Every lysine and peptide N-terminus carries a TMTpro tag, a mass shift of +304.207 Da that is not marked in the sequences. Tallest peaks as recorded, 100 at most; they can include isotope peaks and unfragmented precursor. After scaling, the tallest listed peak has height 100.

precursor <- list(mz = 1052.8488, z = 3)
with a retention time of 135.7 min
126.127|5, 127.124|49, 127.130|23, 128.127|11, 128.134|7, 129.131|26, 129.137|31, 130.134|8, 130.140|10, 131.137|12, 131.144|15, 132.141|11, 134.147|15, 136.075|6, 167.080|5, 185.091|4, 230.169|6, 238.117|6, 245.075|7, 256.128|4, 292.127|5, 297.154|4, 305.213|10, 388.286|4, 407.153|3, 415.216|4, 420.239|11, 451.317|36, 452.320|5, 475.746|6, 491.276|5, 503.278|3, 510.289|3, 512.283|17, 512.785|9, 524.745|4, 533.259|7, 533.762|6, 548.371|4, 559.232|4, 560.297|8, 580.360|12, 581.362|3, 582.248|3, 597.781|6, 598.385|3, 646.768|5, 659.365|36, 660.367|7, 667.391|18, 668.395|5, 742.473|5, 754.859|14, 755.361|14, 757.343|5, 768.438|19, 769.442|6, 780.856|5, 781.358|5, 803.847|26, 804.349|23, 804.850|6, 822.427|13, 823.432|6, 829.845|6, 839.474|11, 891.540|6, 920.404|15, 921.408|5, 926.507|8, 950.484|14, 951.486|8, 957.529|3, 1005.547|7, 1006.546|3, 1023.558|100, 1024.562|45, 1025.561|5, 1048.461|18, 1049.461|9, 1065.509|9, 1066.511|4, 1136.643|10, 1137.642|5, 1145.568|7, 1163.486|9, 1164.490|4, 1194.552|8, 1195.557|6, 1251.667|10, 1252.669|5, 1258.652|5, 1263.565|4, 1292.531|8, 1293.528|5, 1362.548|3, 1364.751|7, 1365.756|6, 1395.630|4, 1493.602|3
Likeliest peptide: DAS[Phospho]VYQDESNLSVLDIPSATSEK
Assignment confidence: 0.99
Alternative assignments: -
Elemental formula: C120[13C]14H217N28[15N]4O52P | Calculated monoisotopic mass: 3155.5408 Da | Precursor error: -5.1 ppm | Explained intensity: 81% | Bond coverage: 18 of 22
Fragment assignments: 451.317 (y1), 580.360 (y2), 667.391 (y3), 768.438 (y4), 839.474 (y5), 926.507 (y6), 1023.558 (y7), 512.283 (y7(2+)), 1136.643 (y8), 1251.667 (y9), 1364.751 (y10), 420.239 (b1), 491.276 (b2), 757.343 (b4), 920.404 (b5), 1048.461 (b6), 1163.486 (b7), 1292.531 (b8), 1493.602 (b10), 1005.547 (y7-H2O), 503.278 (y7-H2O(2+)), 560.297 (b3-H3PO4), 659.365 (b4-H3PO4), 822.427 (b5-H3PO4), 950.484 (b6-H3PO4), 1065.509 (b7-H3PO4), 1194.552 (b8-H3PO4), 1395.630 (b10-H3PO4), 167.080 (int. PS-H2O), 185.091 (int. PS), 238.117 (int. PSA-H2O), 245.075 (int. DE), 256.128 (int. PSA), 292.127 (int. YQ), 407.153 (int. YQD), 415.216 (int. SVLD), 136.075 (imm(Y)), 305.213 (intact tag), 126.127 (tag reporter), 127.124 (tag reporter), 127.130 (tag reporter), 128.127 (tag reporter), 128.134 (tag reporter), 129.131 (tag reporter), 129.137 (tag reporter), 130.134 (tag reporter), 130.140 (tag reporter), 131.137 (tag reporter), 131.144 (tag reporter), 132.141 (tag reporter), 134.147 (tag reporter), 452.320 (y1+i), 512.785 (y7(2+)+i), 581.362 (y2+i), 660.367 (b4-H3PO4+i), 668.395 (y3+i), 769.442 (y4+i), 823.432 (b5-H3PO4+i), 921.408 (b5+i), 951.486 (b6-H3PO4+i), 1006.546 (y7-H2O+i), 1024.562 (y7+i), 1025.561 (y7+2i), 1049.461 (b6+i), 1066.511 (b7-H3PO4+i), 1137.642 (y8+i), 1164.490 (b7+i), 1195.557 (b8-H3PO4+i), 1252.669 (y9+i), 1293.528 (b8+i), 1365.756 (y10+i)

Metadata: Conditions of this sample: fraction: 5. Proteins were subjected to digestion with trypsin. Method used for fragmentation: HCD.